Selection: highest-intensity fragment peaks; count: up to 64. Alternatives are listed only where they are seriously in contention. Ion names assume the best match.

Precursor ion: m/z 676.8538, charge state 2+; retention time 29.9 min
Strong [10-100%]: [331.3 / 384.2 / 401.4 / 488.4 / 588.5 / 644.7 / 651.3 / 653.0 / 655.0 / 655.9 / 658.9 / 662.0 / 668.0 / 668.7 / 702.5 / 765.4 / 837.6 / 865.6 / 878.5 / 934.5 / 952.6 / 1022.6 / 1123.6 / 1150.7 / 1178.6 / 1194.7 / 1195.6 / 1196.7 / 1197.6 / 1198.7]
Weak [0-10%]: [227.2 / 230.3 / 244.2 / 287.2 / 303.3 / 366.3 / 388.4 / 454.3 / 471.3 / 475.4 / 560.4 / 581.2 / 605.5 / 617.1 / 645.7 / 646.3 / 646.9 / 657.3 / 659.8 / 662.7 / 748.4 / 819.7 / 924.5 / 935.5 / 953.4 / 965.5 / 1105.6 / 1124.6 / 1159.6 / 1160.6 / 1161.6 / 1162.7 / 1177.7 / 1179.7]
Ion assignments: y3 401.4, y4 488.4, y5 651.3, y6 765.4, y7 878.5, y8 965.5, y9 1022.6, b1 331.3, b2 388.4, b3 475.4, b4 588.5, b5 702.5, b6 865.6, b7 952.6, b9 1178.6, y2-17 287.2, y3-17 384.2, y4-17 471.3, y6-17 748.4, b7-18 934.5, b9-18 1160.6, a1 303.3, a4 560.4, a6 837.6, a7 924.5, precursor-18(2+) 668.0, precursor-17(2+) 668.7, b7 isotope 953.4, b9 isotope 1179.7
Suggested sequence: [TMT6plex]-TGSLNYSPER
Chance of being right: 99%
Calculated monoisotopic mass: 1351.6935 Da | Mass error: -0.3 ppm | Backbone bonds with an ion: 8 of 9 | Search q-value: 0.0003 | Protein match: Sodium channel protein type 7 subunit alpha (Scn7a, B1AYL1) | Residues: 284-293 | Stretches of unproven order: P8-E9

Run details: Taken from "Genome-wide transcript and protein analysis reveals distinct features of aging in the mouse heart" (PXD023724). Organism(s): Mus musculus. Cross-sectional aging study of hearts from genetically diverse Diversity Outbred mice at 6, 12 and 18 months of age, combining transcriptome and TMT proteome data to find age-related changes and genetic loci modulating them. Ten mice of mixed age and sex were labelled per TMT 10-plex batch, and each batch was fractionated. Peptides were generated by digestion with trypsin. Instrument = Orbitrap Fusion; fragmentation = CID. The fragment scans are low resolution (about ±0.5 m/z).